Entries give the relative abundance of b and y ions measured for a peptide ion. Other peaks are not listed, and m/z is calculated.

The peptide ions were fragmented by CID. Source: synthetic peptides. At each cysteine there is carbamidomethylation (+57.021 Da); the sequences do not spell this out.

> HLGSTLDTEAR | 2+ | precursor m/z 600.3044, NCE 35
175.119 = 50 <y1>
246.156 = 1079 <y2>
251.150 = 3547 <b2>
296.140 = 6 <y5++>
305.171 = 8 <b6++>
308.172 = 157 <b3>
375.199 = 70 <y3>
395.204 = 159 <b4>
403.206 = 3 <y7++>
413.209 = 11 <b8++>
446.722 = 10 <y8++>
475.233 = 10 <y9++>
476.246 = 1750 <y4>
496.251 = 123 <b5>
531.775 = 296 <y10++>
591.273 = 3093 <y5>
609.336 = 169 <b6>
704.357 = 556 <y6>
724.362 = 1259 <b7>
805.405 = 593 <y7>
825.410 = 79 <b8>
892.437 = 826 <y8>
949.458 = 10000 <y9>
954.453 = 1159 <b9>
1025.490 = 130 <b10>
1062.543 = 1715 <y10>

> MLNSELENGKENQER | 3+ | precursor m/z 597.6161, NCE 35
175.119 = 22 <y1>
216.614 = 8 <y3++>
245.132 = 764 <b2>
304.162 = 31 <y2>
359.175 = 219 <b3>
402.204 = 26 <y6++>
430.715 = 52 <y7++>
432.220 = 25 <y3>
446.207 = 117 <b4>
487.736 = 333 <y8++>
546.263 = 112 <y4>
552.257 = 272 <y9++>
575.249 = 226 <b5>
608.799 = 768 <y10++>
623.293 = 13 <b11++>
673.321 = 389 <y11++>
675.306 = 134 <y5>
680.314 = 43 <b12++>
688.333 = 91 <b6>
716.837 = 1853 <y12++>
773.858 = 10000 <y13++>
803.401 = 41 <y6>
808.865 = 51 <b14++>
817.376 = 50 <b7>
830.400 = 1969 <y14++>
860.422 = 18 <y7>
931.419 = 32 <b8>
974.465 = 30 <y8>
988.440 = 7 <b9>
1103.508 = 7 <y9>
1116.535 = 13 <b10>
1216.592 = 10 <y10>
1245.578 = 3 <b11>

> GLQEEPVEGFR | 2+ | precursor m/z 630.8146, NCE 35
299.171 = 728 <b3>
304.164 = 9 <y5++>
322.187 = 190 <y2>
352.690 = 210 <y6++>
379.209 = 1398 <y3>
417.211 = 45 <y7++>
428.214 = 963 <b4>
508.251 = 975 <y4>
545.762 = 5254 <y9++>
557.257 = 4971 <b5>
602.304 = 124 <y10++>
607.320 = 209 <y5>
654.309 = 67 <b6>
704.373 = 10000 <y6>
753.378 = 666 <b7>
833.415 = 2900 <y7>
882.420 = 1088 <b8>
939.442 = 172 <b9>
962.458 = 3679 <y8>
1086.510 = 686 <b10>
1090.516 = 269 <y9>

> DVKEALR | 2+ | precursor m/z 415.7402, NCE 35
175.119 = 397 <y1>
215.103 = 311 <b2>
272.142 = 39 <b5++>
288.203 = 233 <y2>
308.692 = 5435 <y5++>
343.198 = 215 <b3>
358.227 = 10000 <y6++>
359.240 = 923 <y3>
472.240 = 338 <b4>
488.283 = 3999 <y4>
543.277 = 96 <b5>
616.378 = 2019 <y5>
656.361 = 121 <b6>
715.446 = 22 <y6>

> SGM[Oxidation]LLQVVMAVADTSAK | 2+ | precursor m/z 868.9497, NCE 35
292.096 = 407 <b3>
305.182 = 367 <y3>
381.703 = 40 <y8++>
405.180 = 862 <b4>
406.230 = 1157 <y4>
447.223 = 18 <y9++>
518.264 = 3513 <b5>
521.257 = 2971 <y5>
546.292 = 61 <y11++>
592.294 = 6587 <y6>
610.321 = 113 <y12++>
646.323 = 2063 <b6>
666.863 = 84 <y13++>
691.362 = 5425 <y7>
723.405 = 150 <y14++>
745.391 = 4817 <b7>
762.399 = 6211 <y8>
796.923 = 463 <y15++>
825.434 = 219 <y16++>
844.460 = 4856 <b8>
893.440 = 6660 <y9>
975.500 = 4009 <b9>
992.508 = 10000 <y10>
1046.537 = 4878 <b10>
1091.577 = 6597 <y11>
1145.606 = 5137 <b11>
1216.643 = 2217 <b12>
1219.635 = 8276 <y12>
1331.670 = 419 <b13>
1332.719 = 2350 <y13>
1432.717 = 867 <b14>
1445.803 = 831 <y14>
1519.750 = 82 <b15>
1590.787 = 135 <b16>

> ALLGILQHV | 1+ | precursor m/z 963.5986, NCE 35
298.213 = 64 <b3>
355.234 = 920 <b4>
383.204 = 602 <y3>
468.318 = 1926 <b5>
496.288 = 1669 <y4>
581.402 = 1494 <b6>
609.372 = 417 <y5>
666.393 = 1975 <y6>
709.461 = 2202 <b7>
779.477 = 2260 <y7>
846.520 = 10000 <b8>
892.561 = 131 <y8>

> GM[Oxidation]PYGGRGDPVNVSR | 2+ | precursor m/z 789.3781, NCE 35
262.151 = 32 <y2>
302.117 = 5 <b3>
361.219 = 91 <y3>
368.166 = 19 <b7++>
396.677 = 33 <b8++>
422.220 = 27 <y8++>
454.190 = 44 <b9++>
465.180 = 28 <b4>
475.262 = 72 <y4>
500.270 = 73 <y9++>
522.202 = 13 <b5>
552.251 = 18 <b11++>
557.292 = 130 <y11++>
574.331 = 61 <y5>
579.223 = 36 <b6>
609.272 = 181 <b12++>
658.806 = 107 <b13++>
671.383 = 10000 <y6>
687.350 = 468 <y13++>
702.322 = 23 <b14++>
735.324 = 249 <b7>
792.346 = 7 <b8>
843.432 = 4321 <y8>
907.373 = 5742 <b9>
999.533 = 39 <y9>
1004.425 = 14 <b10>
1056.554 = 41 <y10>
1103.494 = 76 <b11>
1113.576 = 37 <y11>
1217.537 = 84 <b12>
1316.605 = 56 <b13>
1373.692 = 33 <y13>
1403.637 = 148 <b14>

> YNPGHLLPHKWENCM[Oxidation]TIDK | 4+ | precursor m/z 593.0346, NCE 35
188.116 = 26 <y3++>
262.140 = 86 <y2>
278.114 = 1038 <b2>
285.127 = 9 <b5++>
312.157 = 16 <y5++>
341.669 = 57 <b6++>
375.166 = 96 <b3>
375.224 = 96 <y3>
386.545 = 15 <b10+++>
392.172 = 26 <y6++>
398.211 = 254 <b7++>
432.188 = 14 <b4>
448.572 = 8 <b11+++>
449.194 = 34 <y7++>
476.271 = 61 <y4>
491.586 = 16 <b12+++>
493.224 = 57 <y11+++>
513.715 = 12 <y8++>
515.267 = 46 <b9++>
525.575 = 684 <y12+++>
529.600 = 70 <b13+++>
563.269 = 138 <y13+++>
569.247 = 68 <b5>
579.314 = 40 <b10++>
600.964 = 23 <y14+++>
606.755 = 23 <y9++>
623.307 = 62 <y5>
665.638 = 57 <b16+++>
665.657 = 57 <y16+++>
670.802 = 146 <y10++>
682.331 = 51 <b6>
698.008 = 10000 <y17+++>
703.333 = 47 <b17+++>
736.875 = 157 <b12++>
741.675 = 192 <b18+++>
783.338 = 137 <y6>
787.858 = 1621 <y12++>
793.897 = 71 <b13++>
795.415 = 109 <b7>
844.400 = 137 <y13++>
892.468 = 13 <b8>
897.380 = 35 <y7>
900.942 = 59 <y14++>
947.430 = 2 <b15++>
969.472 = 21 <y15++>
997.954 = 14 <b16++>
1026.423 = 16 <y8>
1029.526 = 4 <b9>
1046.509 = 5 <y17++>
1212.502 = 25 <y9>
1340.597 = 1 <y10>